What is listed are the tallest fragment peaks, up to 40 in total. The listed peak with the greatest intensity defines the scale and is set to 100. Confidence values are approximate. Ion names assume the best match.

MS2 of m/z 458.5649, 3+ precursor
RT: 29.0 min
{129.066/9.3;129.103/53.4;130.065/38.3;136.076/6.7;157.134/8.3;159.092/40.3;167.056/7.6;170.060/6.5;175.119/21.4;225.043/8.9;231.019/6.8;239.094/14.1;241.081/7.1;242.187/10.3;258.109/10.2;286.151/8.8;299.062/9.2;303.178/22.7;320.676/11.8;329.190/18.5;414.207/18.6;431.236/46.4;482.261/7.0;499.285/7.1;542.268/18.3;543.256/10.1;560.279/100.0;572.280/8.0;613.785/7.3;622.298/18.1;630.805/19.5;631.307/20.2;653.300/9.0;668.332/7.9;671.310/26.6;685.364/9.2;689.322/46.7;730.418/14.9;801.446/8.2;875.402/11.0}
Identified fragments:
175.119 → y(1)+ +R
303.178 → y(2)+ +Q
431.236 → y(3)+ +Q
560.279 → y(4)+ +E
689.322 → y(5)+ +E
875.402 → y(6)+ +W
630.805 → y(9)++ +KEQ
242.187 → b(2)+ +LK
499.285 → b(4)+ +EQ
685.364 → b(5)+ +W
286.151 → y(2)-NH3+
414.207 → y(3)-NH3+
542.268 → y(4)-H2O+
543.256 → y(4)-NH3+
671.310 → y(5)-H2O+
482.261 → b(4)-NH3+
258.109 → internal EQ
572.280 → internal KEQW
159.092 → imm. W
631.307 → y(9)++ isotope
Candidate peptides: {"LKEQWEEQQR": "secure"}
Elemental formula: C59H92N18O20
Mass error: -0.5 ppm
Matched intensity: 63%
Species: Homo sapiens
Neutral mass: 1372.673 Da
Order not fixed by the main ion series: E3-Q4

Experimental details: Derived from Homo sapiens. Enzyme: trypsin. MS/MS fragmentation: HCD.